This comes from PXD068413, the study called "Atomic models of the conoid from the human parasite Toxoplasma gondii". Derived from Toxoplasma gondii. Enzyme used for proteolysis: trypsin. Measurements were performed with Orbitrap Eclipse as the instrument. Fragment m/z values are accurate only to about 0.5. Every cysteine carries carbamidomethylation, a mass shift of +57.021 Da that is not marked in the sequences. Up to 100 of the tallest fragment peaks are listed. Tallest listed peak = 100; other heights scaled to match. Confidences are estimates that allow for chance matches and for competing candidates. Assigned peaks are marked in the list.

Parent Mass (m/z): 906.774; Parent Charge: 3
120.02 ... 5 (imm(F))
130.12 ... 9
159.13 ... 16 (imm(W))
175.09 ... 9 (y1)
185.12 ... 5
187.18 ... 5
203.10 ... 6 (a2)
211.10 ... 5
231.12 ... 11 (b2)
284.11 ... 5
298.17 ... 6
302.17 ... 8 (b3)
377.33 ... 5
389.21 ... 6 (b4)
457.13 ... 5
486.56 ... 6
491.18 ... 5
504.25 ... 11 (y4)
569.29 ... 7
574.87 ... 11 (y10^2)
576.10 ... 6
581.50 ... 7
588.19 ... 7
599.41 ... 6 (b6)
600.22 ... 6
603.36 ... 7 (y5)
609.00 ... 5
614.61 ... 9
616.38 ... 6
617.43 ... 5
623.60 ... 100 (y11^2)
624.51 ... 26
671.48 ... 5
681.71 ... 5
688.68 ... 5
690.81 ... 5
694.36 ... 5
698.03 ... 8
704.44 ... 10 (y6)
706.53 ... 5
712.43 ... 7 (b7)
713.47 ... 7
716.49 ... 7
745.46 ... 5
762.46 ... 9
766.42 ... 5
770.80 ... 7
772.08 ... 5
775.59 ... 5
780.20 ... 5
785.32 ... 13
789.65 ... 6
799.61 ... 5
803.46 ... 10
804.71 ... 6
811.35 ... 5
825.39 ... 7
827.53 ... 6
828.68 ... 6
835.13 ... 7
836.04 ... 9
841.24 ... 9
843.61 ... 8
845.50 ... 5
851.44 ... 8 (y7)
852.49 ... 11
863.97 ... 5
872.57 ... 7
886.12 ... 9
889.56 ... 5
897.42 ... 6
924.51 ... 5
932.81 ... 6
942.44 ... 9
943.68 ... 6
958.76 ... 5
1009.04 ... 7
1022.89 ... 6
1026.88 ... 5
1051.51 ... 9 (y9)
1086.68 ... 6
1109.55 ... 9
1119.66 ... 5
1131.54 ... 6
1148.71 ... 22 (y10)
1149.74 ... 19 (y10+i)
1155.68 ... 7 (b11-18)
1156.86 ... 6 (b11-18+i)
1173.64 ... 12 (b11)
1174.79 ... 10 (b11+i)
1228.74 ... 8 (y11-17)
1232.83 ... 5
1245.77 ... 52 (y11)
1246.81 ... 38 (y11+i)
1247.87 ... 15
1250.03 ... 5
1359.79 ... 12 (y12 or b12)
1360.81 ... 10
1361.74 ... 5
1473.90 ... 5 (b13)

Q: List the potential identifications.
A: TEASPLLEM[+15.9949]NAWNPPSLFTVAEER
Conf.: confident, 99%

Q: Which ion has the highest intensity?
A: m/z 623.60 is labelled y11^2, which refers to the last 11 residues (PPSLFTVAEER), charge 2+.

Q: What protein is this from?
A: Adaptin c-terminal domain-containing protein (TGME49_272600, S8F1V8), residues 551 to 574.

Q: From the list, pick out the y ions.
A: y1, y4, y5, y6, y7, y9, y10 and y11.

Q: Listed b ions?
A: b2, b3, b4, b6, b7, b11 and b13.